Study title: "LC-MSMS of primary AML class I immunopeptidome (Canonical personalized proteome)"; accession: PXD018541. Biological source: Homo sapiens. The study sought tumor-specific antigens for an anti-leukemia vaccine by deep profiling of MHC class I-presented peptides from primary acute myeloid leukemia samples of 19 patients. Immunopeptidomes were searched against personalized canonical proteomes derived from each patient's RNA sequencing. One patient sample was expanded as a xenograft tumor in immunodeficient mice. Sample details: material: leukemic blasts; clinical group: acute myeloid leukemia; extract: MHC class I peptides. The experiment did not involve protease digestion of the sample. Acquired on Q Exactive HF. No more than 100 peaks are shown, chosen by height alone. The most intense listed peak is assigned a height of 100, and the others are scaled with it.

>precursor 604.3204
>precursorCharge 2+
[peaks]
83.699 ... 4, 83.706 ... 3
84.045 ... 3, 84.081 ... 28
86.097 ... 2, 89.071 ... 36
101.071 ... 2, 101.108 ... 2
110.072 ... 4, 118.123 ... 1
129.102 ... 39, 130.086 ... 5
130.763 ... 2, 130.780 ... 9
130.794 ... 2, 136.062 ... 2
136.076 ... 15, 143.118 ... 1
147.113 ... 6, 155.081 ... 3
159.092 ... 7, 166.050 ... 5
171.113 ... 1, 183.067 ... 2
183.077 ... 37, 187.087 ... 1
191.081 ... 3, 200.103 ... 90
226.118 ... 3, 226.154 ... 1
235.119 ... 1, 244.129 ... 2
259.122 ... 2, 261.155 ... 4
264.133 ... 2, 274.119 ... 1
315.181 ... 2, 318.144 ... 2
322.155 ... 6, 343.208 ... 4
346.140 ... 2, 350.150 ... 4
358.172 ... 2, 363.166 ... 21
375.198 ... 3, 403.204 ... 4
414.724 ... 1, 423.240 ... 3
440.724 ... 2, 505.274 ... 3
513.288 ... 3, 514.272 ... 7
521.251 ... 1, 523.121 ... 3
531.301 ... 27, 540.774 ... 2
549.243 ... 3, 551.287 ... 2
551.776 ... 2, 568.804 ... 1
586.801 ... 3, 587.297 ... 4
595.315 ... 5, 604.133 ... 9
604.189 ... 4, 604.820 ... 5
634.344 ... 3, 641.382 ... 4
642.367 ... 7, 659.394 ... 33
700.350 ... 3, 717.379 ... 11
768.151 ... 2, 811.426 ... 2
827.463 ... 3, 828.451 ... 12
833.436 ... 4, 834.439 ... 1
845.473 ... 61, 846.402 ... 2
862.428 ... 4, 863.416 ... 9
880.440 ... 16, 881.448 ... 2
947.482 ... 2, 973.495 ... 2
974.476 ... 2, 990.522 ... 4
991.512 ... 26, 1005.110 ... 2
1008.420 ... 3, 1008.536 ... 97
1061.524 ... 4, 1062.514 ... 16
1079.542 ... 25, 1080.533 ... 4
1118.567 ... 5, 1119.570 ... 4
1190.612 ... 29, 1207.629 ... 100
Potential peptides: {"AQYWKRNNK": "secure"}
PTMs: none
Elemental formula: C54H82N18O14
Calculated monoisotopic mass: 1206.6258 Da
Mass error: +0.4 ppm
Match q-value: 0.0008
Protein: GPN-loop GTPase 1 (GPN1, Q9HCN4)
Observed mass: 1206.626 Da
Residues the ladder does not order: none
Assigned peaks: 147.113 y1+, 261.155 y2+, 375.198 y3+, 531.301 y4+, 659.394 y5+, 845.473 y6+, 423.240 y6++, 1008.536 y7+, 568.804 y8++, 200.103 b2+, 363.166 b3+, 549.243 b4+, 833.436 b6+, 947.482 b7+, 1061.524 b8+, 129.102 y1-H2O+, 130.086 y1-NH3+, 244.129 y2-NH3+, 358.172 y3-NH3+, 513.288 y4-H2O+, 514.272 y4-NH3+, 642.367 y5-NH3+, 828.451 y6-NH3+, 414.724 y6-NH3++, 991.512 y7-NH3+, 183.077 b2-NH3+, 346.140 b3-NH3+, 521.251 a4+, 595.315 precursor-H2O++, 1207.629 precursor+, 315.181 int. WK, 322.155 int. YW-CO, 350.150 int. YW, 634.344 int. YWKR, 84.045 Q-NH3 immonium, 84.081 K-NH3 immonium, 101.071 Q immonium, 101.108 K immonium, 136.076 Y immonium, 159.092 W immonium, 834.439 b6+ isotope